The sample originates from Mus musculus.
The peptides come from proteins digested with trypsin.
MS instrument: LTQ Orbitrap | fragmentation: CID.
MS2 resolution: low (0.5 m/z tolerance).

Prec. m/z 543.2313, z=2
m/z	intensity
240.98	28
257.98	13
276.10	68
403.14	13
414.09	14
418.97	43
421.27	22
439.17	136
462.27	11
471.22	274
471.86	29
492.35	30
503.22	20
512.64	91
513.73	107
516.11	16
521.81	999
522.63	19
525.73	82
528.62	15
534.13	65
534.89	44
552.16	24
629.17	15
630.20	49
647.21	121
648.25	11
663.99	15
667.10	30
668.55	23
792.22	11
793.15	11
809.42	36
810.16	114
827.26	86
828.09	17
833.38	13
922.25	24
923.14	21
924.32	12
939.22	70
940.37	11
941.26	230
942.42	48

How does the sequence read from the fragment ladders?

The uncharged mass of the precursor at m/z 543.2313 (2+) is 1084.448 Da.

y series | from C-terminus | start H2O + H+ (19.018):
y2 276.10: +257.08 = perhaps A + W, or C(+57.02) + P, or E + K/Q, or R + T (order unknown)
y3 439.17: +163.07 = Y
y4 552.16: +112.99 = L/I
y5 667.10: +114.94 = D
y6 827.26: +160.16 = C(+57.02)
y7 941.26: +114.00 = N
Spacing between the final y ion and MH+: 144.20 = perhaps G + S (order unknown)

b fragments, read from the N-terminus, starting with one proton (1.007):
b(n) 418.97: +417.96 = a gap that this step does not resolve
b(n) 647.21: +228.24 = perhaps D + L/I, or E + V, or M + P, or N + N (order unknown)
b(n) 810.16: +162.95 = Y
b(n) 939.22: +129.06 = E
(MH+ - H2O) less the final b ion: 128.22 = K/Q

From these steps alone: [gap 144.20]NC(+57.02)DLYE(K/Q). L stands for leucine or isoleucine, which have the same mass.

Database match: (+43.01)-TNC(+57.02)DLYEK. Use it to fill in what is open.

Gap 144.20 -> (+43.01)-T (144.053)
Its calculated mass is 1084.450 Da, and the precursor gives 1084.448.

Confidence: 0.90
Assignments:
  471.22 y7^2
  941.26 y7
  439.17 y3
  647.21 b5
  810.16 b6
  827.26 y6
  939.22 b7
  276.10 y2
  630.20 b5-17
  942.42 y7 isotope
  418.97 b3
  667.10 y5
  240.98 b2-18
  552.16 y4
  922.25 b7-17
  828.09 y6 isotope
  648.25 b5 isotope
  940.37 b7 isotope